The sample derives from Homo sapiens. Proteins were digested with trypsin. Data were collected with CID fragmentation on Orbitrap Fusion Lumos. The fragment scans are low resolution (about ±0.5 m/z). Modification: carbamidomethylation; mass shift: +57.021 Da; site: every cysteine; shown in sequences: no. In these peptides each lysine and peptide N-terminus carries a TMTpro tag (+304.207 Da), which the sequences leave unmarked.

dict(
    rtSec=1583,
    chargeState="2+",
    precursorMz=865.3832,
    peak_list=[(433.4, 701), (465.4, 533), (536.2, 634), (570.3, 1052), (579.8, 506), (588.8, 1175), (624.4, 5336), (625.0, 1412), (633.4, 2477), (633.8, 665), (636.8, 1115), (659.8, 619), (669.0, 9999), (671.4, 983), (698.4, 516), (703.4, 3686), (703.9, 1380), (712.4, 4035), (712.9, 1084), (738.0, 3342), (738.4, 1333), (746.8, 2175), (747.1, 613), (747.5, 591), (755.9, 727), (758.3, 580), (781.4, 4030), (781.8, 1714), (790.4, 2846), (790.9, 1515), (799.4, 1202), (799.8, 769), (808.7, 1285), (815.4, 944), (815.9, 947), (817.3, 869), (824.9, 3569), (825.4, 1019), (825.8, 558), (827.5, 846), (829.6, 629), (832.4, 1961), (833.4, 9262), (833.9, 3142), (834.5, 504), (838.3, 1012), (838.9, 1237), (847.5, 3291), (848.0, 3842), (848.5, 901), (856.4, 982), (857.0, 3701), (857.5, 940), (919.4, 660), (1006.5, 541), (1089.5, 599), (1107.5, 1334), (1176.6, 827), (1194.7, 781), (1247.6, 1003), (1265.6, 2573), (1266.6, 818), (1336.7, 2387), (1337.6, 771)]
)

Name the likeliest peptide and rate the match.
QHM[Oxidation]DSSTSAASSSN
Estimated probability: 99%

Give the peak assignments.
433.4 -> b1, 465.4 -> y5, 536.2 -> y6, 570.3 -> b2, 633.4 -> b9++, 669.0 -> b10++, 712.4 -> b11++, 755.9 -> b12++, 815.4 -> b4-NH3, 832.4 -> b4, 856.4 -> precursor-H2O++, 919.4 -> b5, 1006.5 -> b6, 1089.5 -> b7-H2O, 1107.5 -> b7, 1176.6 -> b8-H2O, 1194.7 -> b8, 1247.6 -> b9-H2O, 1265.6 -> b9, 1266.6 -> b9 13C, 1336.7 -> b10, 1337.6 -> b10 13C

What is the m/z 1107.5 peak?
The signal at m/z 1107.5 corresponds to b7, namely the first 7 residues (QHMDSST), charge 1+.

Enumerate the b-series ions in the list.
b1, b2, b4, b5, b6, b7, b8, b9, b10, b11 and b12.